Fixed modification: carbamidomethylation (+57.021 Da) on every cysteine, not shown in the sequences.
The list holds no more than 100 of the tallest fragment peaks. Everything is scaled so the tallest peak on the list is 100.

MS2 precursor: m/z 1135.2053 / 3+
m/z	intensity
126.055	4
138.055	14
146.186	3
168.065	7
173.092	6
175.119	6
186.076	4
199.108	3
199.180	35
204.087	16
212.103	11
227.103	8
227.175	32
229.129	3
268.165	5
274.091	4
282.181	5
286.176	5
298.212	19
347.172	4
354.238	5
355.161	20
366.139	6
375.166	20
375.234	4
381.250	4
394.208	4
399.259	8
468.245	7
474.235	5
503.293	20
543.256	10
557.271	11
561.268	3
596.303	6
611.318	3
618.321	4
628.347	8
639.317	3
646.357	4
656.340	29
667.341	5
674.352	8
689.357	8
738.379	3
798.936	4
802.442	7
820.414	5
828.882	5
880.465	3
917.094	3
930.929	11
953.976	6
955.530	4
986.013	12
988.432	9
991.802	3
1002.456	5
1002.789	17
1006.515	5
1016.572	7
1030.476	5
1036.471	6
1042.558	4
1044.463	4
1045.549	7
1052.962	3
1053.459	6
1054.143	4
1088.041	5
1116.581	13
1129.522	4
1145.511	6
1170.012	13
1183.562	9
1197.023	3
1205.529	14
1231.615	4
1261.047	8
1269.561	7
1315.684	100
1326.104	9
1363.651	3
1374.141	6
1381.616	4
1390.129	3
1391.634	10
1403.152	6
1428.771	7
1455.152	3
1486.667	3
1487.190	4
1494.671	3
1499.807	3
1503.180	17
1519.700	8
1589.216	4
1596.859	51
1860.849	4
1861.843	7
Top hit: IIATPEQLQAAYEDGFHQCDAGWLADQTVR 99%
PTMs: only the fixed ones | Formula: C149H223N41O49S | Monoisotopic mass: 3402.5939 Da | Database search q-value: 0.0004 | From protein: Aggrecan core protein (ACAN, P16112)
Annotation:
ion	m/z
y1	175.119
a2	199.180
b2	227.175
int IAT-H2O	268.165
int IAT	286.176
b3	298.212
int PEQ	355.161
y3	375.234
b4-H2O	381.250
b4	399.259
int PEQL	468.245
y4	503.293
int PEQLQ	596.303
y5	618.321
int PEQLQA	667.341
y6	689.357
y7	802.442
y14^2	828.882
y16^2	930.929
y17^2	988.432
y9	1045.549
y18^2	1052.962
y18^2 isotope	1053.459
y10	1116.581
p-NH3^3	1129.522
y20^2	1170.012
y21-NH3^2	1197.023
y21^2	1205.529
y11	1231.615
y22-NH3^2	1261.047
y22^2	1269.561
y23^2	1326.104
y24-NH3^2	1381.616
y24^2	1390.129
y12	1391.634
y26-NH3^2	1494.671
y26^2	1503.180
y13	1519.700
y28^2	1589.216
y16	1860.849
y16 isotope	1861.843

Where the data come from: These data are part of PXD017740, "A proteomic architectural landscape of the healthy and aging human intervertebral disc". The sample was obtained from Homo sapiens. Sample conditions: material: intervertebral disc; extract: 4M guanidine hydrochloride extract, tryptic peptides; fraction: high pH reversed-phase fraction 2. Protein cleavage by trypsin. Peptides were fragmented with HCD and the spectra were recorded on Orbitrap Fusion Lumos.